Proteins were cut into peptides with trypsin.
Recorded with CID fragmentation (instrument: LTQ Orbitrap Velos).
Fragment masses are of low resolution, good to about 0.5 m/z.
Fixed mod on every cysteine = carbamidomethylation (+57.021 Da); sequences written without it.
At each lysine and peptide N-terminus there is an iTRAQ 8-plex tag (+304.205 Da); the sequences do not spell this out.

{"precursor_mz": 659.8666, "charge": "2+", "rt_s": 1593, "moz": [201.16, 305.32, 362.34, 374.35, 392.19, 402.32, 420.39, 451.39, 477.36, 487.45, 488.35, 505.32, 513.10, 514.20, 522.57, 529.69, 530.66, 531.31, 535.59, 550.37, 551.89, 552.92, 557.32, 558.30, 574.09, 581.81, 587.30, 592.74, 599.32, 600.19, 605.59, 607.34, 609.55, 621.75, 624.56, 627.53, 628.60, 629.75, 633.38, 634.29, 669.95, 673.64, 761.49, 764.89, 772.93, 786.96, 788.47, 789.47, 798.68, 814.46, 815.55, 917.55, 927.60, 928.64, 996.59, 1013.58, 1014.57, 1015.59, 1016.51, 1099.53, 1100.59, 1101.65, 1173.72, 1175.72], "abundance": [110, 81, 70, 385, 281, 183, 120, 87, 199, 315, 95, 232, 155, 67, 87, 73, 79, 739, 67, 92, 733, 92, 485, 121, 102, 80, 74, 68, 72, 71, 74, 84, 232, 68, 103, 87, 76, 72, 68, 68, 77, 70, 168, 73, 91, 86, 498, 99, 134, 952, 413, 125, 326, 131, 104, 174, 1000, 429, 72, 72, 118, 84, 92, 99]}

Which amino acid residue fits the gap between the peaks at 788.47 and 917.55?
The observed gap, 129.08, agrees with the residue mass of glutamate (E), 129.04.

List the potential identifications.
SLPADEVQR - near certain, 99%

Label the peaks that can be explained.
392.19 b1, 402.32 y3, 477.36 a2, 487.45 b2-H2O, 488.35 b2-H2O isotope, 505.32 b2, 531.31 y4, 673.64 b4, 788.47 b5, 789.47 b5 isotope, 814.46 y7, 815.55 y7 isotope, 917.55 b6, 927.60 y8, 928.64 y8 isotope

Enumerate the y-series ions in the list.
y3, y4, y7 and y8.